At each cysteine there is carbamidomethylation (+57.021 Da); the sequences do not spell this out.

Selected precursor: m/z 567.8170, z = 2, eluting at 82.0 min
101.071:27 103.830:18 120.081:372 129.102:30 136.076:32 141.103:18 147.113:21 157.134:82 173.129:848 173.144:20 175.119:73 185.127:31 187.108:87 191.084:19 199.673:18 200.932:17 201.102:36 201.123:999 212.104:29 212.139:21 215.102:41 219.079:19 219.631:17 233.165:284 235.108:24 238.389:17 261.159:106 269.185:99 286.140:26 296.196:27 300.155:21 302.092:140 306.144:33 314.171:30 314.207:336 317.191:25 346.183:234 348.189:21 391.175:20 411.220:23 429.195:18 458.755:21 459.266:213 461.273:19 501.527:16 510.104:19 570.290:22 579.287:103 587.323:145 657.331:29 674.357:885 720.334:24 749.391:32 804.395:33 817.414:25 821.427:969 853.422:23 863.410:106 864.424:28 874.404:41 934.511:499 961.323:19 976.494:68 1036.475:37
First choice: SLLFSQLGNR
Match confidence: secure, 99%
Not ruled out: n/a
PTMs: none
Calculated monoisotopic mass: 1133.6193 Da
Error: +0.1 ppm
Share of listed intensity explained: 80%
Bond coverage: 7 of 9
Protein match: UDP-N-acetylmuramoyl-L-alanyl-D-glutamate--2,6-diaminopimelate ligase (murE, A0A3S6QQ19)
Protein positions: 221-230
Precursor neutral mass: 1133.619 Da
Residues the ladder does not order: S1-L2, G8-N9
What each peak is: 101.071 imm Q, 120.081 imm F, 173.129 a_2, 175.119 y_1, 201.123 b_2, 233.165 int(LF-CO), 235.108 int(FS), 261.159 int(LF), 296.196 b_3-H2O, 314.207 b_3, 346.183 y_3, 348.189 int(LFS), 411.220 y_7²⁺, 458.755 y_8-H2O²⁺, 459.266 y_4, 461.273 b_4, 587.323 y_5, 657.331 y_6-NH3, 674.357 y_6, 804.395 y_7-NH3, 821.427 y_7, 934.511 y_8

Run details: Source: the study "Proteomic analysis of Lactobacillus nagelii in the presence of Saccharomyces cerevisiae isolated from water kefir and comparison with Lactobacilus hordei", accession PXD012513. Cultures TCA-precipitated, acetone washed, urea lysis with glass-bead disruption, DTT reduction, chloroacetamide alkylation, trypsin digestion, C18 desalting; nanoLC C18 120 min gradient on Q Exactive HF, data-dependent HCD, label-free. Sample conditions: organism: Liquorilactobacillus hordei; strain: TMW 1.1822; material: whole culture cells; treatment: none (single culture); time: 10 hour; medium: water kefir medium. The digestion used trypsin. Which instrument and fragmentation? Q Exactive HF and HCD.